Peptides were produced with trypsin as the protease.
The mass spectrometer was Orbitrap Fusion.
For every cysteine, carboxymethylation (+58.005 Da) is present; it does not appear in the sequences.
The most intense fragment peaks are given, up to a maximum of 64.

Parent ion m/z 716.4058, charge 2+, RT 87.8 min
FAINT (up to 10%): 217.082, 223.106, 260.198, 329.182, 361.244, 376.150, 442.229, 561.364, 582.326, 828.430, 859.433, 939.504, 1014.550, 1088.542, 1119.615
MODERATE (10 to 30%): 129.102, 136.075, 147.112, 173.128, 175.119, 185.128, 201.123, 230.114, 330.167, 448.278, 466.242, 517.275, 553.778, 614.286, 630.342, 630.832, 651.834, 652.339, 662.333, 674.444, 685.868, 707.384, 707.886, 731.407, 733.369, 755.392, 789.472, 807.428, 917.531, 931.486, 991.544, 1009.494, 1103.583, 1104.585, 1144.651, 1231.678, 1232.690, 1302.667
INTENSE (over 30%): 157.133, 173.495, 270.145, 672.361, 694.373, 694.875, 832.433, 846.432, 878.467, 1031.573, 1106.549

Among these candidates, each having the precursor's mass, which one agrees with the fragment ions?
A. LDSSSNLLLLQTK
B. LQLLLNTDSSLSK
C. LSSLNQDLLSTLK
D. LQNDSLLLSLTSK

LSSLNQDLLSTLK (C). Matched b and y ions per candidate: 1 for A, 1 for B, 12 for C and 2 for D.

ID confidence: high, 99%
Fragment assignments: 1031.573: y9, 270.145: b3-H2O, 789.472: y7, 917.531: y8, 173.128: a2, 448.278: y4, 1232.690: y11 iso1, 1231.678: y11, 201.123: b2, 707.886: precursor-NH3++, 129.102: y1-H2O, 147.112: y1, 1144.651: y10, 674.444: y6, 561.364: y5, 1014.550: y9-NH3, 361.244: y3, 260.198: y2